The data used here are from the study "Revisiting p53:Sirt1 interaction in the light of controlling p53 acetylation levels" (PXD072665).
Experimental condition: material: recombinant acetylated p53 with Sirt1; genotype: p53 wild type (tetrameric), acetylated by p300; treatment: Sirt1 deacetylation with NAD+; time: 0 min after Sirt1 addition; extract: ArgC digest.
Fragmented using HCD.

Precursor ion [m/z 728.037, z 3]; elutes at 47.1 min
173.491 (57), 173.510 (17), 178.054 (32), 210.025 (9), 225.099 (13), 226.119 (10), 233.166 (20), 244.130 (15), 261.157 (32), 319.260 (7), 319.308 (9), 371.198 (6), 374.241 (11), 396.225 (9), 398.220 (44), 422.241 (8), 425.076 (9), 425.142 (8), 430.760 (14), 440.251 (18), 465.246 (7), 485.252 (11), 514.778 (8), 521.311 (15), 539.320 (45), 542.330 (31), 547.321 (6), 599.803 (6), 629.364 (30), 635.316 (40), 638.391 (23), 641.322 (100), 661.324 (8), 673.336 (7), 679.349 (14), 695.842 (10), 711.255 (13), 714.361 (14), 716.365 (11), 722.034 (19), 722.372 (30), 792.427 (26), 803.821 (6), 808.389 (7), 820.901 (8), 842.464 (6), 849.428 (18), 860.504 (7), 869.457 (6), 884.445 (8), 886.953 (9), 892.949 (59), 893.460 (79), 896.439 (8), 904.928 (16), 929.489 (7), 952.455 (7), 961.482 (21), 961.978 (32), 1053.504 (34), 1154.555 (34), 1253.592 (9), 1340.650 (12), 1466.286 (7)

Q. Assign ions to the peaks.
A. {"int. HS": 225.099, "a2": 233.166, "y2-NH3": 244.130, "b2": 261.157, "y3": 374.241, "int. PALN": 396.225, "b3": 398.220, "b9²⁺": 465.246, "b4": 485.252, "b10²⁺": 514.778, "y5": 542.330, "y6": 629.364, "y18³⁺": 641.322, "b13²⁺": 695.842, "b7": 714.361, "p-H2O³⁺": 722.034, "p-NH3³⁺": 722.372, "y7": 792.427, "b15²⁺": 820.901, "b8": 842.464, "y16²⁺": 849.428, "y17-NH3²⁺": 884.445, "y17²⁺": 892.949, "y8": 893.460, "b17-NH3²⁺": 896.439, "b17²⁺": 904.928, "b9": 929.489, "b18²⁺": 961.482, "b18²⁺ M+1": 961.978, "y9": 1053.504, "y10": 1154.555, "y12": 1340.650}

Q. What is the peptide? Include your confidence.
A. FLHSGTAKSVTC[Carbamidomethyl]TYSPALNK
Reliability: firm